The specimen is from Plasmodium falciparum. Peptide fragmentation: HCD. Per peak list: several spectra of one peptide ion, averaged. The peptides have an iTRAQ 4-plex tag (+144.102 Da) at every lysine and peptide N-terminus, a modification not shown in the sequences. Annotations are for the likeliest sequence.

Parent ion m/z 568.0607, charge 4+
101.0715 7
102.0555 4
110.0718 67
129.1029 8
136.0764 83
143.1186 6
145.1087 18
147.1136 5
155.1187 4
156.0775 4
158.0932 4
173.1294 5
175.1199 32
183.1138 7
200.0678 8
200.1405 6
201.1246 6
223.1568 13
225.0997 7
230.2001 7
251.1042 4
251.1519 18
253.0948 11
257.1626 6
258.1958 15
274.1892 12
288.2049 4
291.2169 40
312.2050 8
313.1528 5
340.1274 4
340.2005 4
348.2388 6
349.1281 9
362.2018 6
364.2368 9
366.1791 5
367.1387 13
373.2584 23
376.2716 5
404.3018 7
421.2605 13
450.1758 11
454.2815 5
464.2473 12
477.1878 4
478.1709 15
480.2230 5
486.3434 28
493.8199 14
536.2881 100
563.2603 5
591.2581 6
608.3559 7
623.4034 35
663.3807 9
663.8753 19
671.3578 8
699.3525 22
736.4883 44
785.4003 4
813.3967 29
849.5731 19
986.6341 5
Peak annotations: 175.1199 (y1+) | 274.1892 (y2+) | 373.2584 (y3+) | 486.3434 (y4+) | 623.4034 (y5+) | 312.2050 (y5++) | 736.4883 (y6+) | 849.5731 (y7+) | 986.6341 (y8+) | 493.8199 (y8++) | 608.3559 (y10++) | 671.3578 (y16+++) | 258.1958 (b1+) | 421.2605 (b2+) | 536.2881 (b3+) | 699.3525 (b4+) | 813.3967 (b5+) | 158.0932 (y1-NH3+) | 257.1626 (y2-NH3+) | 663.3807 (y11-H2O++) | 663.8753 (y11-NH3++) | 230.2001 (a1+) | 785.4003 (a5+) | 223.1568 (int HI-CO) | 225.0997 (int DH-CO) | 251.1519 (int HI) | 253.0948 (int DH) | 364.2368 (int HII) | 366.1791 (int DHI) | 367.1387 (int NDH) | 480.2230 (int NDHI) | 101.0715 (imm. Q) | 110.0718 (imm. H) | 136.0764 (imm. Y) | 145.1087 (tag ion)
Candidate: LYDYNIQNDHIIHLVVR - high
Modified residues: only the fixed ones; Elemental formula: C101[13C]3H161N28[15N]O28; Share of listed intensity explained: 77%; Bond coverage: 14 of 16; Order not fixed by the main ion series: I6-Q7, N8-D9